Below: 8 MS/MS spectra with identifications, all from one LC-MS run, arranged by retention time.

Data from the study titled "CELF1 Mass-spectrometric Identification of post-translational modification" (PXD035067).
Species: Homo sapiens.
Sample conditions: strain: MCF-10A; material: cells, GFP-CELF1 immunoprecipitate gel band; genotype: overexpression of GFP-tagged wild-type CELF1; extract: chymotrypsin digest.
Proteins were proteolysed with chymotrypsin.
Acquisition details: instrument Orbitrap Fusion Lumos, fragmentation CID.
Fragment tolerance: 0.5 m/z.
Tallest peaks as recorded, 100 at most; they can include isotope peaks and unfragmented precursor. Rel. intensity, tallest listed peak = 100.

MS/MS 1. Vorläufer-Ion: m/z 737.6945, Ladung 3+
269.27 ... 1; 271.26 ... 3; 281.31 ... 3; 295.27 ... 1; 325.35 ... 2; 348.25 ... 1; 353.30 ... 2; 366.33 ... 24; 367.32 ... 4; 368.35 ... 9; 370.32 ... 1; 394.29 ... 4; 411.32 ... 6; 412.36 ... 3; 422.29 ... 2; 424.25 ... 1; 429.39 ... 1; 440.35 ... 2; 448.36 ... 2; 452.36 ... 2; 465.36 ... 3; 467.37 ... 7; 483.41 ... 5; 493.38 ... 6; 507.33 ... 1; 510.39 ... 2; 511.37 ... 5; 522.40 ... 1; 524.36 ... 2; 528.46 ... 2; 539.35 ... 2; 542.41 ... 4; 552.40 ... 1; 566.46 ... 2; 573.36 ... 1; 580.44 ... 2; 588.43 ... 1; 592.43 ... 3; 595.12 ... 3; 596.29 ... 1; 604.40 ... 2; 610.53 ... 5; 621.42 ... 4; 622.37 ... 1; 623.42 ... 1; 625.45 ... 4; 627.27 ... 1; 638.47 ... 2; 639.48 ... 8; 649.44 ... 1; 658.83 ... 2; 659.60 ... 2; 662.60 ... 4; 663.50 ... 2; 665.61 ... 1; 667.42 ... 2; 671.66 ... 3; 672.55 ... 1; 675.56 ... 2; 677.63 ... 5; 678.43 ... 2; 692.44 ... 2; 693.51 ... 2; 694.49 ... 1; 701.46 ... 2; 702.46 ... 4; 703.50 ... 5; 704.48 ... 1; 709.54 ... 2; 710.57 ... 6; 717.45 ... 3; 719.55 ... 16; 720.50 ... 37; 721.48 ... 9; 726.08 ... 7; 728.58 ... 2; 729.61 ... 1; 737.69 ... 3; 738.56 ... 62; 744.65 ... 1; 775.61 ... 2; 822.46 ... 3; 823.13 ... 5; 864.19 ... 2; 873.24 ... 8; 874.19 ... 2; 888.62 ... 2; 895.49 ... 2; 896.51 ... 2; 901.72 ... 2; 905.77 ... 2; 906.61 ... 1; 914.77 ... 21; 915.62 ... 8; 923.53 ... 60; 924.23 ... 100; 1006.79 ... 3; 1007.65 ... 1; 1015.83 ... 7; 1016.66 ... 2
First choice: [Gln->pyro-Glu]-QHGKVEIIANDQGNRTTPSY (confident, 99%)
PTMs: cyclisation to pyroglutamate on the N-terminus; Formula: C94H147N29O33; Order not shown by the fragments: Q1-I8, A9-Q12, G13-R15, P18-Y20
Labelled peaks:
- 366.33: y3
- 367.32: y3 iso1
- 658.83: b12 2+
- 822.46: b15 2+
- 873.24: b16 2+
- 888.62: b8
- 895.49: y8
- 896.51: y8 iso1
- 914.77: b17-H2O 2+
- 923.53: b17 2+

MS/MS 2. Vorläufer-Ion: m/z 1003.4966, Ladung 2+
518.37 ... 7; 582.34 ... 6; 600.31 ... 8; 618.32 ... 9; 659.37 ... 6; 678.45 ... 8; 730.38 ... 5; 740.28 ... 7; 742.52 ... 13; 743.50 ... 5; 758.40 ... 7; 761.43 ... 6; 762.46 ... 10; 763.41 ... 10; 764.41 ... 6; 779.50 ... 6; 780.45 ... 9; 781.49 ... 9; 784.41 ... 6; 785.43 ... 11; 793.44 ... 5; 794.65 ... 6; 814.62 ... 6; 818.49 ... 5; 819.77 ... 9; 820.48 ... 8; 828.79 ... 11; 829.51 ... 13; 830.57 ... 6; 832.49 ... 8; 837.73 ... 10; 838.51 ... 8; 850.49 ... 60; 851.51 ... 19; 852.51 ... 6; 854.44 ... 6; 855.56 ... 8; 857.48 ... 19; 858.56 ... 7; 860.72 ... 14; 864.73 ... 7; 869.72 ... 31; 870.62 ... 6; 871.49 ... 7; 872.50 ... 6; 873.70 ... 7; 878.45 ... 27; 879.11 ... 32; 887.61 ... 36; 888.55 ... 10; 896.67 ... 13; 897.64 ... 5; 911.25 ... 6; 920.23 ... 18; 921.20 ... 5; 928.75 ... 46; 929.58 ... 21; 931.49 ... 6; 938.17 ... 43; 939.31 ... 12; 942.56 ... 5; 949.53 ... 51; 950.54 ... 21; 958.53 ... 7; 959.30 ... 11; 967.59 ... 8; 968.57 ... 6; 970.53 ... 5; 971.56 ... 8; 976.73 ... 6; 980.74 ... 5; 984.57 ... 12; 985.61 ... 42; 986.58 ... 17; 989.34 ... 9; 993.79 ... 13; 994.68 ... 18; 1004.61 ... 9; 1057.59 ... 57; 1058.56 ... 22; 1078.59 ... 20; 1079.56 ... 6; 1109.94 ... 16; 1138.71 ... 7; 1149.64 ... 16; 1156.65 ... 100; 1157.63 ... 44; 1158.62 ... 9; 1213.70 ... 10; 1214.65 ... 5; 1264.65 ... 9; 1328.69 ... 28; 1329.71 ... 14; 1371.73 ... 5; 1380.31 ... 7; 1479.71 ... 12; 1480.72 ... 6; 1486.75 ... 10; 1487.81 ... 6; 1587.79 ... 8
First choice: VDIAKSQDAEVGDGTTSVTL (confident, 99%)
PTMs: none; Formula: C83H140N22O35; Taxon: Homo sapiens; Order not shown by the fragments: V1-D2, I3-K5, S6-Q7, G14-T15, S17-T19
Labelled peaks:
- 678.45: y7
- 742.52: b7
- 743.50: b7 iso1
- 793.44: y8
- 829.51: a8
- 832.49: y9-H2O
- 850.49: y9
- 851.51: y9 iso1
- 857.48: b8
- 858.56: b8 iso1
- 887.61: b18 2+ or y18-H2O 2+
- 896.67: y18 2+
- 931.49: y10-H2O
- 938.17: b19 2+
- 949.53: y10
- 950.54: y10 iso1
- 994.68: prec-H2O 2+
- 1057.59: b10
- 1058.56: b10 iso1
- 1078.59: y11
- 1079.56: y11 iso1
- 1138.71: b11-H2O
- 1149.64: y12
- 1156.65: b11
- 1157.63: b11 iso1
- 1213.70: b12
- 1214.65: b12 iso1
- 1264.65: y13
- 1328.69: b13
- 1329.71: b13 iso1
- 1479.71: y15
- 1480.72: y15 iso1
- 1486.75: b15
- 1487.81: b15 iso1
- 1587.79: b16

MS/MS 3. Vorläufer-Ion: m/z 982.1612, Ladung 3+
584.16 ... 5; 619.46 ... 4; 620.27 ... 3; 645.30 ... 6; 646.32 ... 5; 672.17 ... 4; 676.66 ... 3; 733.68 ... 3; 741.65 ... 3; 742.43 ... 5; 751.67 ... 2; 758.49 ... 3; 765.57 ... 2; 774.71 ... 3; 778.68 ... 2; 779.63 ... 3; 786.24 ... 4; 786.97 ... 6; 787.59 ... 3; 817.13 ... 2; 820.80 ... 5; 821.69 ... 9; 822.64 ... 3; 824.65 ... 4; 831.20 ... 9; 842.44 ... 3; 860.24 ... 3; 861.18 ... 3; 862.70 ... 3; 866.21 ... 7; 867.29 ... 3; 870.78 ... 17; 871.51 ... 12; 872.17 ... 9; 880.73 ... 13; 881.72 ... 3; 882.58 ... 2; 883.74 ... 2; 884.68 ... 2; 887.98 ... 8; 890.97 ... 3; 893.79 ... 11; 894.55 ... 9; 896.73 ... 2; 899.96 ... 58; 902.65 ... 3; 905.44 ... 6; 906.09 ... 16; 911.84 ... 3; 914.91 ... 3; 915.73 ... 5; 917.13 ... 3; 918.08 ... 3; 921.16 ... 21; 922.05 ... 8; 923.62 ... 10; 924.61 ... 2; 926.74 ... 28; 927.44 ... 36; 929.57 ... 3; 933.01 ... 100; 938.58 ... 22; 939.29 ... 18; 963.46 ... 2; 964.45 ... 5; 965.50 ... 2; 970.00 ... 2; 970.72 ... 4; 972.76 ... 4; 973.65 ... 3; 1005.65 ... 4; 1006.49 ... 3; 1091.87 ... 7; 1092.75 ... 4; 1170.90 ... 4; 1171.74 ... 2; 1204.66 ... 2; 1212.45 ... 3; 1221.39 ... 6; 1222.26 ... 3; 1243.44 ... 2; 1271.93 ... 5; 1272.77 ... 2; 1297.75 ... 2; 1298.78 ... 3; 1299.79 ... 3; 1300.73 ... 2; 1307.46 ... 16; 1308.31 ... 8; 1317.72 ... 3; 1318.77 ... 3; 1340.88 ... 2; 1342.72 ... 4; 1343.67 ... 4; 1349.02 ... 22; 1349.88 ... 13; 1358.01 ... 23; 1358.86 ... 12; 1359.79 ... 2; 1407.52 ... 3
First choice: KNIGAKLVQDVANNTNEEAGDGTTTATVL (fairly confident, 90%)
PTMs: none; Formula: C122H206N36O48; Taxon: Homo sapiens; Order not shown by the fragments: K1-V8, Q9-A26
Labelled peaks:
- 824.65: b8
- 938.58: b28 3+
- 1307.46: b26 2+
- 1358.01: b27 2+

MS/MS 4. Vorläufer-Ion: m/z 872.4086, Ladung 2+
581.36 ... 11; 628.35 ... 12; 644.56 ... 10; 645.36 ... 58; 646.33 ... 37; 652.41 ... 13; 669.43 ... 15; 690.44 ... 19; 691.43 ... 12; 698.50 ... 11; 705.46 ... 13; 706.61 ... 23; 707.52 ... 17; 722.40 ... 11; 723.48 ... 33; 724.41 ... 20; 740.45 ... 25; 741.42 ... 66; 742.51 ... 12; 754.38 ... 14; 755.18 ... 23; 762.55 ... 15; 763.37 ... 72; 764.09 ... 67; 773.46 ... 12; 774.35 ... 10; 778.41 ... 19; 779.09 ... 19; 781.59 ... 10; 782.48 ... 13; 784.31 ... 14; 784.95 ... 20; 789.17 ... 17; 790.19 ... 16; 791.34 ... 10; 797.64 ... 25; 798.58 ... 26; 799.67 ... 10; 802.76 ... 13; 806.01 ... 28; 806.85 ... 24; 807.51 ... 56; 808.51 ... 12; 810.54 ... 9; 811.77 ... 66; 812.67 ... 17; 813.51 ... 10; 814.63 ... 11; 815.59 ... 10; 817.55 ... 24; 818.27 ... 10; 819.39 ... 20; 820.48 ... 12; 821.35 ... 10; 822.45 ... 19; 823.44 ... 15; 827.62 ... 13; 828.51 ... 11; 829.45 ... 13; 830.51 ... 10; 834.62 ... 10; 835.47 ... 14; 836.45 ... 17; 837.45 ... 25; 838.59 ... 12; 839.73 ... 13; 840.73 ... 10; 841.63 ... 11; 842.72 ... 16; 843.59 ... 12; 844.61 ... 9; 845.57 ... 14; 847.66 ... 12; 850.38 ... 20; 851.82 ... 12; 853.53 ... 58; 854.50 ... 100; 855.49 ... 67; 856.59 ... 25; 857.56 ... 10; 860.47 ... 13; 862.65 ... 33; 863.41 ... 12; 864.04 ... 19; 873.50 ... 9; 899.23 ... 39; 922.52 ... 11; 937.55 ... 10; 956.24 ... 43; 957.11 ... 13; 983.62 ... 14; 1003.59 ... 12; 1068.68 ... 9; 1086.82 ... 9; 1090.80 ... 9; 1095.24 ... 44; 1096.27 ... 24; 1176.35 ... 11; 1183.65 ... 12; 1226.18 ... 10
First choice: RTSIDAYDNFDNISL (fairly confident, 95%)
PTMs: none; Formula: C75H114N20O28; Taxon: Homo sapiens; Order not shown by the fragments: R1-Y7, N9-F10, D11-I13, S14-L15
Labelled peaks:
- 763.37: b13 2+
- 807.51: b7
- 808.51: b7 iso1
- 822.45: y7
- 922.52: b8
- 937.55: y8
- 1183.65: b10

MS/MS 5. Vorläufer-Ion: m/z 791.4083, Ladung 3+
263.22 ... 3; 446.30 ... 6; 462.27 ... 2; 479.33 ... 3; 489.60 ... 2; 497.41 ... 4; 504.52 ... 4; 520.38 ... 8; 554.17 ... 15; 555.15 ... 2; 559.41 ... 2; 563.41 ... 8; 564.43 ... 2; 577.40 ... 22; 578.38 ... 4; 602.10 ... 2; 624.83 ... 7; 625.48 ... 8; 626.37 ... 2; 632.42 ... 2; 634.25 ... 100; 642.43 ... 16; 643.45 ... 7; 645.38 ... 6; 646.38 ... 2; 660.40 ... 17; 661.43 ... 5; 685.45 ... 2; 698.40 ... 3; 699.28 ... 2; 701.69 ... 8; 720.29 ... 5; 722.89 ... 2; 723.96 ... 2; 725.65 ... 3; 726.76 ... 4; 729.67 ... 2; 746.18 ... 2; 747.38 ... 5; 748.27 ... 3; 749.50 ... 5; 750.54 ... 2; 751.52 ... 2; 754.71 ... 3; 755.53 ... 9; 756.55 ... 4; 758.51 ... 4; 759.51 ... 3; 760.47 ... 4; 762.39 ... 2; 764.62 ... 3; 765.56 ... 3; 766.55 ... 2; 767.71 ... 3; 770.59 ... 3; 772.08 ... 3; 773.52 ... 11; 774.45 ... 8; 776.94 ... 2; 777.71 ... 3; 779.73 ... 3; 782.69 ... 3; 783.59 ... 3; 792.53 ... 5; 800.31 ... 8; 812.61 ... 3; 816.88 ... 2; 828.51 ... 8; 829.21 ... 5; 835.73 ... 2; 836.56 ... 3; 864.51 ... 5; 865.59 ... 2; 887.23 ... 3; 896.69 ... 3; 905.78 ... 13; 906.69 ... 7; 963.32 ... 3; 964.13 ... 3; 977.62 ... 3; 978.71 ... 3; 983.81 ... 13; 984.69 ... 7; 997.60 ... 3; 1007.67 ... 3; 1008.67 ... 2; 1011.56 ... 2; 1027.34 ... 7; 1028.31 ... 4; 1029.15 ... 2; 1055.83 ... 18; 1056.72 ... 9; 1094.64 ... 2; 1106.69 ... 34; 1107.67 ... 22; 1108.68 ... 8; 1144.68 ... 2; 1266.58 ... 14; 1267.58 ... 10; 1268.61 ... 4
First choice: VPRAILVDLEPGTM[Oxidation]DSVRSGPF (confident, 98%)
PTMs: oxidation on M14; Formula: C104H170N28O33S; Order not shown by the fragments: V1-L9, P11-T13, M14-V17, S19-G20, P21-F22
Labelled peaks:
- 263.22: y2
- 554.17: b10 2+
- 563.41: y5
- 564.43: y5 iso1
- 634.25: y12 2+
- 905.78: b17 2+
- 977.62: b9
- 983.81: b18 2+
- 1011.56: y9
- 1055.83: b20 2+
- 1106.69: b10
- 1107.67: b10 iso1
- 1266.58: y12
- 1267.58: y12 iso1

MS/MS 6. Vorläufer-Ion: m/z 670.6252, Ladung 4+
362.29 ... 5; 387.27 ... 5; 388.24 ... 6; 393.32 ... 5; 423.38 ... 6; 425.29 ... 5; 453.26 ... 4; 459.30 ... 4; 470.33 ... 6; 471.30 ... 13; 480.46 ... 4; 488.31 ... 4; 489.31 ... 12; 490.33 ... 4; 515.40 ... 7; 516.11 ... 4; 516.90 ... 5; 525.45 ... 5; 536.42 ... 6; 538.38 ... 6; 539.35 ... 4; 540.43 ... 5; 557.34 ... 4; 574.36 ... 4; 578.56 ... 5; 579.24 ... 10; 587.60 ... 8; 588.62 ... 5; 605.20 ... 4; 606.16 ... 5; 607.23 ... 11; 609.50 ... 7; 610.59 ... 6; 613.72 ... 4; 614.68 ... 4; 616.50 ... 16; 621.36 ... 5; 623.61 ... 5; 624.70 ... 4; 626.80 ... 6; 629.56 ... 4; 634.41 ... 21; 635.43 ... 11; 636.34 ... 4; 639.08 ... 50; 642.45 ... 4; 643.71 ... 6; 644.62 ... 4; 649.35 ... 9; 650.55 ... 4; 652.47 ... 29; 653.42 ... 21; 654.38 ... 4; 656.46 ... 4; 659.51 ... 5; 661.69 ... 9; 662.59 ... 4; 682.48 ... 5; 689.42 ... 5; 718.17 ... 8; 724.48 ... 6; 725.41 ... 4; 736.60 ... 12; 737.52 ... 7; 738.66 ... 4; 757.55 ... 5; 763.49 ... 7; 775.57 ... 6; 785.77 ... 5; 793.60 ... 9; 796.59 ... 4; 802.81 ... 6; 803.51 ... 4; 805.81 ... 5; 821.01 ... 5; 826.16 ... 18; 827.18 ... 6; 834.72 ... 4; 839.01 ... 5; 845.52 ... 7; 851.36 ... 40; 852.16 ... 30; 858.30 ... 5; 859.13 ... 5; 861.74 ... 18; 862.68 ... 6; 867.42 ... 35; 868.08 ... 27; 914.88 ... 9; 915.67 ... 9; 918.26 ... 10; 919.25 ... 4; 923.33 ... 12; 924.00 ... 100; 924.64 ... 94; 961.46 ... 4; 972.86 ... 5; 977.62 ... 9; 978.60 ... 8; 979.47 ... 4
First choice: KHGKAPILIATDVASRGLDVEDVKF (fairly confident, 85%); else anything else (doubtful, 15%)
PTMs: none; Formula: C120H199N33O36; Taxon: Homo sapiens; Order not shown by the fragments: K1-L8, T11-D12, V13-L18, V20-D22, V23-F25
Labelled peaks:
- 393.32: y3
- 718.17: y13 2+
- 736.60: y6
- 737.52: y6 iso1
- 826.16: y15 2+
- 845.52: b8
- 851.36: y7
- 861.74: y16 2+
- 914.88: b18 2+
- 918.26: y17 2+

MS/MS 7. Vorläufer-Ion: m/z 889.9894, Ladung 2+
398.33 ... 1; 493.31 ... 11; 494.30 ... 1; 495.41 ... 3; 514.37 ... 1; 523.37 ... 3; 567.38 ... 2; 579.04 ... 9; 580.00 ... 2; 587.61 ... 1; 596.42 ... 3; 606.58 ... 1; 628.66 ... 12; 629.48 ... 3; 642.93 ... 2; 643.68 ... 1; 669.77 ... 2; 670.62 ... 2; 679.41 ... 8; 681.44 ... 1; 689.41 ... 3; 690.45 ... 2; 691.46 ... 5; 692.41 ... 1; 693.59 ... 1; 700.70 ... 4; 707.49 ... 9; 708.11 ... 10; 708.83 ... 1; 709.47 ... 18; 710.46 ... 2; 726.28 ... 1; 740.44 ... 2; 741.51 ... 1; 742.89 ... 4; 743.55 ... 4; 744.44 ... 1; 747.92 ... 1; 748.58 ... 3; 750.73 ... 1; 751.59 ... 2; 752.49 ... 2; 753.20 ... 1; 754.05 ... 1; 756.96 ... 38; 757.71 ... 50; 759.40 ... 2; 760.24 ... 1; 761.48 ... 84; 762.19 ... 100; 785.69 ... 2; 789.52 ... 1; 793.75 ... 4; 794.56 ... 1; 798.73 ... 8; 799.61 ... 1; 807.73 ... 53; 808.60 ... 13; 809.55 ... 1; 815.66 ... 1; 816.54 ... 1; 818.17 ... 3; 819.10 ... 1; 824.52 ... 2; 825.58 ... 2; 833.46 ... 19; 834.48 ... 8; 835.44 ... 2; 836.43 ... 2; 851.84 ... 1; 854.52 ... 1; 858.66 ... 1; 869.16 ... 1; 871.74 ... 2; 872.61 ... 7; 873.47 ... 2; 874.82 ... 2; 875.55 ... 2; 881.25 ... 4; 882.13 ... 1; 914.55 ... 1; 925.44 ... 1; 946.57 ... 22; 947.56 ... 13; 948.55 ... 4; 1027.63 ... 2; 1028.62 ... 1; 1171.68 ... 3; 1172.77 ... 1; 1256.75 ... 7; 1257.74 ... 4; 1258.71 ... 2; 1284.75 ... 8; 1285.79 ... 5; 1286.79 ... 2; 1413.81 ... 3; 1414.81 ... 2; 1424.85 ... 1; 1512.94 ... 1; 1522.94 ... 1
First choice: TGIPPAPRGVPQIEVTF (fairly confident, 90%)
PTMs: none; Formula: C82H131N21O23; Order not shown by the fragments: T1-V10, P11-Q12
Labelled peaks:
- 495.41: y4
- 707.49: b14 2+
- 756.96: b15 2+
- 807.73: b16 2+
- 833.46: y7
- 834.48: y7 iso1
- 946.57: b10
- 947.56: b10 iso1
- 1171.68: b12
- 1172.77: b12 iso1
- 1256.75: a13
- 1284.75: b13
- 1285.79: b13 iso1
- 1413.81: b14
- 1414.81: b14 iso1

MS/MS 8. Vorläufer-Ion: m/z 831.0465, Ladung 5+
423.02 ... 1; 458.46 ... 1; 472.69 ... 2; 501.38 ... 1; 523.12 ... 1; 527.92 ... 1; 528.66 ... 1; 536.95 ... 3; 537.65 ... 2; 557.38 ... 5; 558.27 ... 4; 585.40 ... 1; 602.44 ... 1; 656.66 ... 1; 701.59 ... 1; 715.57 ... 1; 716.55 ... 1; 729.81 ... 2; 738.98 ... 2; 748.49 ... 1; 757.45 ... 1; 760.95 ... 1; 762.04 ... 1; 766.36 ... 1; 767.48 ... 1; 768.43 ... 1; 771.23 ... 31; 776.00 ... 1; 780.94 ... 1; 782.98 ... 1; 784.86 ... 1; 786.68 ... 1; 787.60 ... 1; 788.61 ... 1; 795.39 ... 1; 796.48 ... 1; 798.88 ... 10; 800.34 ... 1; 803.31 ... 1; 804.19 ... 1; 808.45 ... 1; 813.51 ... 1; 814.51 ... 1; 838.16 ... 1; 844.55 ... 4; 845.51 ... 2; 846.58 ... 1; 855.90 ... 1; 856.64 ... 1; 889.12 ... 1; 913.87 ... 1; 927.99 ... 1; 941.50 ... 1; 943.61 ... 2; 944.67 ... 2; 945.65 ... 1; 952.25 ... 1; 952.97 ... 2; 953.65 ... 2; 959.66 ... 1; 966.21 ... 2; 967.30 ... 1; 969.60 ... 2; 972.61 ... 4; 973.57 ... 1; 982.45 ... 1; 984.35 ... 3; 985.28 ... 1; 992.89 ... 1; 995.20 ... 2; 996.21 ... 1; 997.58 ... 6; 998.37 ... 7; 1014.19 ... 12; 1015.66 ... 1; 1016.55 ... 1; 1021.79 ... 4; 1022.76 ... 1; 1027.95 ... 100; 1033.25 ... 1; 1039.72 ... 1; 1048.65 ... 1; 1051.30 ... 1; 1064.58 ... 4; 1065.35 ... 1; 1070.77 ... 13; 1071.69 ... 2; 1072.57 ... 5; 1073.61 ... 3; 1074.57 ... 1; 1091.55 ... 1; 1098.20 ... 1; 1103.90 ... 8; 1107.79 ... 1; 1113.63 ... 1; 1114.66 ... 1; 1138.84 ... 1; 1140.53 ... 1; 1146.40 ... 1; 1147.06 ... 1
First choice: TGKTITLEVEPSDTIENVKAKIQDKEGIPPDQQRLIF (fairly confident, 90%)
PTMs: none; Formula: C183H304N48O61; Order not shown by the fragments: T1-E8, S12-D24, K25-I28, P29-F37
Labelled peaks:
- 536.95: b10 2+
- 557.38: y9 2+
- 771.23: y13 2+
- 844.55: b8
- 845.51: b8 iso1
- 943.61: b9
- 944.67: b9 iso1
- 995.20: y26 3+
- 1072.57: b10
- 1073.61: b10 iso1
- 1103.90: y19-H2O 2+